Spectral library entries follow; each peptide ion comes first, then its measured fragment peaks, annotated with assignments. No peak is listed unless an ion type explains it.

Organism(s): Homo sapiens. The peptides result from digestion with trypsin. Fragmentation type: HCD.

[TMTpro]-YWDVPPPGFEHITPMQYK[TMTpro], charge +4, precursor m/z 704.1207
110.071[347] = imm. H
120.081[125] = imm. F
136.075[144] = imm. Y
159.091[122] = imm. W
305.214[146] = tag ion
357.158[64] = PMQ internal
451.320[476] = y1+
468.279[150] = b1+
568.249[74] = PGFEH internal
614.383[271] = y2+
625.297[52] = PPPGFE internal
654.353[52] = b2+
665.301[89] = PPGFEH internal
681.334[58] = PGFEHI internal
725.415[62] = y3-NH3+
742.441[101] = y3+
769.383[1000] = b3+
840.456[75] = a4+
868.451[316] = b4+
873.483[54] = y4+
924.985[64] = y13++
970.535[225] = y5+
1071.582[88] = y6+
Confidence: secure

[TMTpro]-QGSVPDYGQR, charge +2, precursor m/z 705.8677
136.076[45] = imm. Y
158.092[35] = y1-NH3+
175.119[200] = y1+
186.087[31] = GQ internal
213.087[62] = PD internal
286.151[38] = y2-NH3+
305.216[44] = tag ion
343.172[35] = y3-NH3+
360.199[44] = y3+
376.151[34] = PDY internal
405.280[34] = a1+
433.274[95] = b1+
490.297[35] = b2+
506.235[76] = y4-NH3+
523.261[1000] = y4+
549.332[32] = a3+
561.229[38] = PDYGQ internal
577.327[170] = b3+
648.401[82] = a4+
658.385[37] = b4-H2O+
676.396[163] = b4+
718.314[126] = y6-NH3+
735.341[131] = y6+
834.409[30] = y7+
888.476[161] = b6+
978.463[117] = y9+
Confidence: secure

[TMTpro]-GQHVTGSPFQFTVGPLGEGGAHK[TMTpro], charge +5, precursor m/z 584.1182
110.071[409] = imm. H
120.081[1000] = imm. F
155.081[233] = GP internal
294.693[198] = y2++
305.214[119] = tag ion
323.146[185] = GGAH internal
387.234[218] = y5++
390.558[136] = y9+++
451.320[771] = y1+
477.258[130] = b7-H2O++
480.265[567] = y7++
486.265[254] = b7++
536.807[334] = y8++
588.379[338] = y2+
608.324[364] = b9++
613.843[708] = y10++
663.379[181] = y11++
672.353[407] = b10++
773.460[234] = y5+
787.404[125] = b12-H2O++
787.909[158] = b12-H2O++ isotope
959.521[148] = y7+
Confidence: secure

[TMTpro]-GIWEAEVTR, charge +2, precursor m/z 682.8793
158.092[237] = y1-NH3+
175.119[1000] = y1+
259.140[239] = y2-NH3+
362.237[267] = b1+
375.236[371] = y3+
447.327[133] = a2+
475.322[272] = b2+
575.314[432] = y5+
790.444[280] = b4+
990.529[183] = b6+
Confidence: secure

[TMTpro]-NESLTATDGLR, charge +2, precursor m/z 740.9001
158.092[86] = y1-NH3+
175.119[390] = y1+
305.215[140] = tag ion
328.198[55] = y3-NH3+
345.224[1000] = y3+
419.258[50] = b1+
548.300[81] = b2+
635.334[100] = b3+
732.393[44] = parent-NH3++
748.417[104] = b4+
849.463[52] = b5+
933.499[104] = y9+
1062.541[51] = y10+
1136.571[116] = b8+
1193.602[59] = b9+
Confidence: secure

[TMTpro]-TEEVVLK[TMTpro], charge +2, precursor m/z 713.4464
305.215[359] = tag ion
406.263[264] = b1+
451.321[842] = y1+
535.305[261] = b2+
564.404[646] = y2+
636.353[85] = a3+
663.471[501] = y3+
664.347[864] = b3+
704.939[66] = parent-NH3++
735.418[222] = a4+
745.406[60] = b4-H2O+
762.538[166] = y4+
763.416[1000] = b4+
862.485[838] = b5+
891.588[84] = y5+
975.568[392] = b6+
1020.623[148] = y6+
Confidence: secure